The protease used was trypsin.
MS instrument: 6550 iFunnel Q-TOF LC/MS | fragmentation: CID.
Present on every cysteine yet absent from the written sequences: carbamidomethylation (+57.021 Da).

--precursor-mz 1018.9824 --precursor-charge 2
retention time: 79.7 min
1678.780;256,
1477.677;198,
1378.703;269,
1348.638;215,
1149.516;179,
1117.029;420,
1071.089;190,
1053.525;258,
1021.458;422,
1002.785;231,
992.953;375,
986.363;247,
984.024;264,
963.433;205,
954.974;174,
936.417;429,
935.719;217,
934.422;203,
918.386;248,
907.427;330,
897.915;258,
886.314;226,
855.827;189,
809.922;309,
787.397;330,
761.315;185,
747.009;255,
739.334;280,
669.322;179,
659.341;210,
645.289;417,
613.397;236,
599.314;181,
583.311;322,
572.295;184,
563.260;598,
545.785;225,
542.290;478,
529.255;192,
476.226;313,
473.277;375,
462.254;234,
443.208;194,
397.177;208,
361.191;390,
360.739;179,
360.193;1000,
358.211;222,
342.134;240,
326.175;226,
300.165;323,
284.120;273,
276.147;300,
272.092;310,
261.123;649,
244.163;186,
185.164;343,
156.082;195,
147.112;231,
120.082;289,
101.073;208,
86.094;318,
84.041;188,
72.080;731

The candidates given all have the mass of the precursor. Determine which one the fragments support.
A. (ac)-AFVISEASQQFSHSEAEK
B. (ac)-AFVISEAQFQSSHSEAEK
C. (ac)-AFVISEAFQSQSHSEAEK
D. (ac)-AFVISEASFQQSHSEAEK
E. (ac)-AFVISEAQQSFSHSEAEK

(E)
Looking at matched b and y ions, we get 10 for A, 10 for B, 9 for C, 9 for D and 12 for E.

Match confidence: 99%
What each peak is: 72.080: immonium V, 86.094: immonium L/I, 120.082: immonium F, 147.112: y1, 261.123: b2, 360.193: b3, 473.277: b4, 476.226: y4, 542.290: b5-H2O, 563.260: y5, 739.334: y13(2+), 934.422: y8, 1021.458: y9, 1149.516: y10, 1348.638: y12, 1477.677: y13